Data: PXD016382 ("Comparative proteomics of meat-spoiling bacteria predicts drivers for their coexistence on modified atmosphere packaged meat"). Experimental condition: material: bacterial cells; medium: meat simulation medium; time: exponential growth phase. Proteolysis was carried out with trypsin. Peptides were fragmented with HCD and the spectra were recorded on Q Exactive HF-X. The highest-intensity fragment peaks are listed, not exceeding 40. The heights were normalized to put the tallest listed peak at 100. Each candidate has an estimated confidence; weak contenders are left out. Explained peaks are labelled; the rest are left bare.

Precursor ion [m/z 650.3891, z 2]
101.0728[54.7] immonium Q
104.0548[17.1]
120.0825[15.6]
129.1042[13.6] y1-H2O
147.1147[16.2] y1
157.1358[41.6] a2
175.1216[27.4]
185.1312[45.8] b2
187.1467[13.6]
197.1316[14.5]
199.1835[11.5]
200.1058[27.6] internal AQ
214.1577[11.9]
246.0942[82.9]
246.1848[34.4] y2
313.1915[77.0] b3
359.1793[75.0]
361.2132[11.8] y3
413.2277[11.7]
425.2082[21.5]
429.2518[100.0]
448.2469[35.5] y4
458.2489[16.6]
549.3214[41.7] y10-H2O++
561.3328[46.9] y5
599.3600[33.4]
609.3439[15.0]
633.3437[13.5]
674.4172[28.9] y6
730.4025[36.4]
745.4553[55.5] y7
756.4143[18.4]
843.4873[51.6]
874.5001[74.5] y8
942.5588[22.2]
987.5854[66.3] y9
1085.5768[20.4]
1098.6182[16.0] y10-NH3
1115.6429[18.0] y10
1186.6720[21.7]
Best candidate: IAQLEAILSDVK
Estimated confidence: 99%
Chemical formula: C58H102N14O19
Theoretical neutral mass: 1298.7446 Da
Error: +14.7 ppm
Share of listed intensity explained: 52%
Protein: DNA topoisomerase 4 subunit A (parC, A0A1D2L5Y2)
Position in protein: 449-460
Organism: Brochothrix thermosphacta
Neutral mass: 1298.764 Da
Residues whose order the peaks leave open: I1-A2